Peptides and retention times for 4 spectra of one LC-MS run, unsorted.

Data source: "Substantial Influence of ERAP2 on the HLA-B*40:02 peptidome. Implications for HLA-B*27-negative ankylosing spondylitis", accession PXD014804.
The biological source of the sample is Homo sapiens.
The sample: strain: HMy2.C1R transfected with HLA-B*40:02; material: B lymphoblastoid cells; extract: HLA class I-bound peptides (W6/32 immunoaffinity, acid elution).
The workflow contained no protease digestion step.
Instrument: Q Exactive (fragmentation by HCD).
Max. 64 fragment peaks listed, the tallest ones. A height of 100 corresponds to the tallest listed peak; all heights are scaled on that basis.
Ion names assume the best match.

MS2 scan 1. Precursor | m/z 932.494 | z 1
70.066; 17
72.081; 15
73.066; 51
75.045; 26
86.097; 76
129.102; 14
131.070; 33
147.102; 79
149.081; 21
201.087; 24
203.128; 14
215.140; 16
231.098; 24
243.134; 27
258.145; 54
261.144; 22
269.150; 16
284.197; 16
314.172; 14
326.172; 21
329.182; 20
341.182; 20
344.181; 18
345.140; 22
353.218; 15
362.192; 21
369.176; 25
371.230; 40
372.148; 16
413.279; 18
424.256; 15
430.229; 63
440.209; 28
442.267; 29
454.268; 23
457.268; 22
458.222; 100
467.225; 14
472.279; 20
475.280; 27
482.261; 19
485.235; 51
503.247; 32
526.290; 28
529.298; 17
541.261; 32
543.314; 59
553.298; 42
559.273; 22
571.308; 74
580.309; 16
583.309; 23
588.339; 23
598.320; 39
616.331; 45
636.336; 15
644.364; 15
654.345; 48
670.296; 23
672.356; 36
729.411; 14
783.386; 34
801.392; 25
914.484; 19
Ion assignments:
  261.144 y2 +EI
  362.192 y3 +T
  475.280 y4 +L
  258.145 b2 +KE
  329.182 b3 +A
  458.222 b4 +E
  571.308 b5 +L
  672.356 b6 +T
  801.392 b7 +E
  243.134 y2-H2O
  344.181 y3-H2O
  457.268 y4-H2O
  553.298 b5-H2O
  654.345 b6-H2O
  783.386 b7-H2O
  430.229 a4
  543.314 a5
  644.364 a6
  914.484 precursor-H2O
  314.172 internal-AEL
  86.097 L/I immonium
Match: KEAELTEI
Certainty: probable, 95%
RT: 86.4 min

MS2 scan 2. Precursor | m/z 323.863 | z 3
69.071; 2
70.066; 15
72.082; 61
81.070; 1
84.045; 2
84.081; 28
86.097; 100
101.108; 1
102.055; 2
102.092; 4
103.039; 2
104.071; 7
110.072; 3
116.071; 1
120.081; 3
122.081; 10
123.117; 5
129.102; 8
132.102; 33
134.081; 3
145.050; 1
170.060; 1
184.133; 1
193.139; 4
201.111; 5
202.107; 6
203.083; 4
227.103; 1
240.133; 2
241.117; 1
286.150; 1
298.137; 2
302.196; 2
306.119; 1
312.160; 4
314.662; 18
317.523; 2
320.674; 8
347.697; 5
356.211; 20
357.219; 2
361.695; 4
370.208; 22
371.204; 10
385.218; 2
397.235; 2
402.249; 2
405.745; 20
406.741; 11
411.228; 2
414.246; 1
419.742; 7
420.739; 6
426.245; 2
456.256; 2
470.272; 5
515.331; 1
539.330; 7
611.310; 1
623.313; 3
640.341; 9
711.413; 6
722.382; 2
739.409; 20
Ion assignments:
  132.102 y1 +L
  414.246 b3 +KER
  640.341 b5 +PE
  320.674 b5++
  739.409 b6 +V
  370.208 b6++
  419.742 b7++ +V
  240.133 b2-H2O
  241.117 b2-NH3
  623.313 b5-NH3
  312.160 b5-NH3++
  722.382 b6-NH3
  361.695 b6-NH3++
  411.228 b7-NH3++
  101.108 a1
  711.413 a6
  227.103 internal-PE
  286.150 internal-ER
  70.066 P immonium
  72.082 V immonium
  84.045 E-H2O immonium
  84.081 K-NH3 immonium
  86.097 L/I immonium
  102.055 E immonium
Match: KERPEVVL
Certainty: secure, 99%
RT: 40.8 min

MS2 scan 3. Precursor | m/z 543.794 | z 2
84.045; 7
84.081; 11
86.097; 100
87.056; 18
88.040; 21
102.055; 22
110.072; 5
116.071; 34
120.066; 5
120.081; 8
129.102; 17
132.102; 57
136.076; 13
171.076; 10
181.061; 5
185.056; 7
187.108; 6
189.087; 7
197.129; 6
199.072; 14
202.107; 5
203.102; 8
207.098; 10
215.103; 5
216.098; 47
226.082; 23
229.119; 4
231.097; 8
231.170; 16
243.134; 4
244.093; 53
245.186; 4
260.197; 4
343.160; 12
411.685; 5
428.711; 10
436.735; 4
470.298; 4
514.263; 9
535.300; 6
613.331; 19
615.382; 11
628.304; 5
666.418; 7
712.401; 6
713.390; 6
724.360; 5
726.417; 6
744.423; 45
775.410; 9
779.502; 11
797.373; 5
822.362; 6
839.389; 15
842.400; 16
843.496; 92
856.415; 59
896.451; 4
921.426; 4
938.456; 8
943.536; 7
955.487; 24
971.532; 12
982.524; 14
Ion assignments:
  132.102 y1 +L
  231.170 y2 +V
  615.382 y5 +RLD
  744.423 y6 +E
  843.496 y7 +V
  244.093 b2 +NE
  343.160 b3 +V
  628.304 b5 +ER
  856.415 b7 +LD
  428.711 b7++
  955.487 b8 +V
  726.417 y6-H2O
  226.082 b2-H2O
  724.360 b6-NH3
  839.389 b7-NH3
  938.456 b8-NH3
  87.056 a1
  216.098 a2
  187.108 internal-DV-CO
  215.103 internal-DV
  229.119 internal-EV
  514.263 internal-EVER
  84.045 E-H2O immonium
  86.097 L/I immonium
  88.040 D immonium
  102.055 E immonium
Match: NEVERLDVL
Certainty: secure, 99%
RT: 68.9 min

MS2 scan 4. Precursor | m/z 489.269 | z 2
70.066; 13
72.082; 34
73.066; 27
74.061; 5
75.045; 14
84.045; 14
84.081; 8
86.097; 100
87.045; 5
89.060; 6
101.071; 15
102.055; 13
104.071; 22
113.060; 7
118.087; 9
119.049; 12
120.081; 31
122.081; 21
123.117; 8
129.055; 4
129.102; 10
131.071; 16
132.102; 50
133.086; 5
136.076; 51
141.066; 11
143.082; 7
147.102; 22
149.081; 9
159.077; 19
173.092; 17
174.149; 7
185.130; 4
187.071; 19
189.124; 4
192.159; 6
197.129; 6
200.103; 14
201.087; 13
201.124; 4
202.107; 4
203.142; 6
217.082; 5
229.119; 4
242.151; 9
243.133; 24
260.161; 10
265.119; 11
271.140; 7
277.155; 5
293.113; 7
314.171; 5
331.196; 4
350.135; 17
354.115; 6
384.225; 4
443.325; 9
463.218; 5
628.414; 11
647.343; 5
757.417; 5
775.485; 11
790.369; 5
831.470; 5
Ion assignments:
  132.102 y1 +L
  260.161 y2 +Q
  331.196 y3 +A
  187.071 b2 +GE
  350.135 b3 +Y
  463.218 b4 +L
  647.343 b6 +LA
  242.151 y2-H2O
  243.133 y2-NH3
  314.171 y3-NH3
  384.225 y4-H2O
  159.077 a2
  271.140 internal-AAQ
  84.045 E-H2O immonium
  86.097 L/I immonium
  101.071 Q immonium
  102.055 E immonium
  136.076 Y immonium
Match: GEYLLAAQL
Certainty: secure, 99%
RT: 89.8 min